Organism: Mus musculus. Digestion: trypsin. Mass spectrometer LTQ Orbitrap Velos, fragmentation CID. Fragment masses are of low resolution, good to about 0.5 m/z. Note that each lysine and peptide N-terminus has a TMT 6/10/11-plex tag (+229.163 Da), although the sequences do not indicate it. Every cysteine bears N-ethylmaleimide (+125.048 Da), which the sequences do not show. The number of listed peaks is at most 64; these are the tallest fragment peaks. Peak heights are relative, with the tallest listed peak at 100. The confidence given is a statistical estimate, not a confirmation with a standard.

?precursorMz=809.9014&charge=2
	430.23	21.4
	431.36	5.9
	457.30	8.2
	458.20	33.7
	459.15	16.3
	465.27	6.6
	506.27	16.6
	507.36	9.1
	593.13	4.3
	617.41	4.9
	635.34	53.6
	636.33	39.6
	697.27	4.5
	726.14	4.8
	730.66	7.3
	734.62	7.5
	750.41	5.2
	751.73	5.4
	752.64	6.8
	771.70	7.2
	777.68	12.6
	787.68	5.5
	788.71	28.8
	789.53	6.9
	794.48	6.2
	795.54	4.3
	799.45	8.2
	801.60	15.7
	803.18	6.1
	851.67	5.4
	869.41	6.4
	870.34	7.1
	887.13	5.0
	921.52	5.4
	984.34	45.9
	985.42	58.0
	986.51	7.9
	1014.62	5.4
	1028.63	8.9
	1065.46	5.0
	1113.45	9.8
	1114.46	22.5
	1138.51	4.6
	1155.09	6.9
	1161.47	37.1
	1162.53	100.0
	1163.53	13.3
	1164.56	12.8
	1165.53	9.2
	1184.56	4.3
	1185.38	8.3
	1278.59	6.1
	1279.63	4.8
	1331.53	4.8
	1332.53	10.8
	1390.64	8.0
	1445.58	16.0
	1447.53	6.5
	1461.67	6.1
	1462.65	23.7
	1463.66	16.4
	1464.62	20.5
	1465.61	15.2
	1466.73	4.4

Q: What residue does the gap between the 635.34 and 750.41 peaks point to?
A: The match is aspartate (D): gap 115.07, residue mass 115.03.

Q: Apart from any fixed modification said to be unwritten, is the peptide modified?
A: None to report.

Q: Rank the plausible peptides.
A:
#1 CPWQDEAFIR (0.99)

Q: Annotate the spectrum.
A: 430.23 (a1); 458.20 (b1); 506.27 (y4); 617.41 (y5-H2O); 635.34 (y5); 750.41 (y6); 869.41 (b4); 984.34 (b5); 1113.45 (b6); 1161.47 (y9); 1184.56 (b7); 1331.53 (b8)

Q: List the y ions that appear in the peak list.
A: y4, y5, y6 and y9.

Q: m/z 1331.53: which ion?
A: Ion: b8. m/z: 1331.53. Corresponds to the first 8 residues (CPWQDEAF), charge 1+.